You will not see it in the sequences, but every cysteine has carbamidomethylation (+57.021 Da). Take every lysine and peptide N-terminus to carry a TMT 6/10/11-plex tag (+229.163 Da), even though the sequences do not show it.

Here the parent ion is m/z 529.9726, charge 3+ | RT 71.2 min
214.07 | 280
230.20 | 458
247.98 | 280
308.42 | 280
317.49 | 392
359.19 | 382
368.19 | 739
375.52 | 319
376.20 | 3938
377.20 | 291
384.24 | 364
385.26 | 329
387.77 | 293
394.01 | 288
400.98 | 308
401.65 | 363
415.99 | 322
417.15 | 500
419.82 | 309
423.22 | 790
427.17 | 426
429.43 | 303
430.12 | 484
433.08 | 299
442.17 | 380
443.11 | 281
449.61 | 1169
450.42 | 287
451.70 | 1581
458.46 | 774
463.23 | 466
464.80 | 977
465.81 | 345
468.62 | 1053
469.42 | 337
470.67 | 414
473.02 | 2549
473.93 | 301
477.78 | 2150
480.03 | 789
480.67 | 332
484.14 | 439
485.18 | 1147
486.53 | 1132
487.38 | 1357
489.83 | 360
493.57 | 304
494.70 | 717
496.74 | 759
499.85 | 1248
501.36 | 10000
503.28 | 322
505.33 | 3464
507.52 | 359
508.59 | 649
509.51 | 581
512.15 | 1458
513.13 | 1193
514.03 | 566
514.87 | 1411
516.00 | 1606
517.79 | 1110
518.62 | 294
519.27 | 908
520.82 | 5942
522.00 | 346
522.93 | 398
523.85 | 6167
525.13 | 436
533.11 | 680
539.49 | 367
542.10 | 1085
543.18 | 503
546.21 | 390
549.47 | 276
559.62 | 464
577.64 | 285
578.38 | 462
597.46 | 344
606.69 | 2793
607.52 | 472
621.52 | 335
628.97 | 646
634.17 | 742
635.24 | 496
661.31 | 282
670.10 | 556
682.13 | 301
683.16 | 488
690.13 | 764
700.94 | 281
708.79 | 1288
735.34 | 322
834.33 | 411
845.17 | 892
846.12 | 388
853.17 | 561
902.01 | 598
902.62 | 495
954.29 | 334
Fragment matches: 376.20 is y1 +K | 505.33 is y2 +E | 735.34 is y4 +TE | 449.61 is y5^2 +Y | 477.78 is b6^2 | 542.10 is b7^2 +E | 606.69 is b8^2 +E | 487.38 is y2-H2O | 377.20 is y1 iso1
Assignment: SLLFYTEEK (99%)
Precursor mass error: -0.1 ppm | Share of listed intensity explained: 18% | Bond coverage: 5 of 8 | Protein: MKIAA0297 protein (Tecpr2, Q6ZQE1) | Protein's organism: Mus musculus | Observed mass: 1586.896 Da

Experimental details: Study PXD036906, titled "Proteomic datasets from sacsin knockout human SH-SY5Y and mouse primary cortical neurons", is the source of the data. This one is from Mus musculus. The digestion used trypsin. For these spectra the fragmentation method was CID. MS2 resolution: low (0.5 m/z tolerance).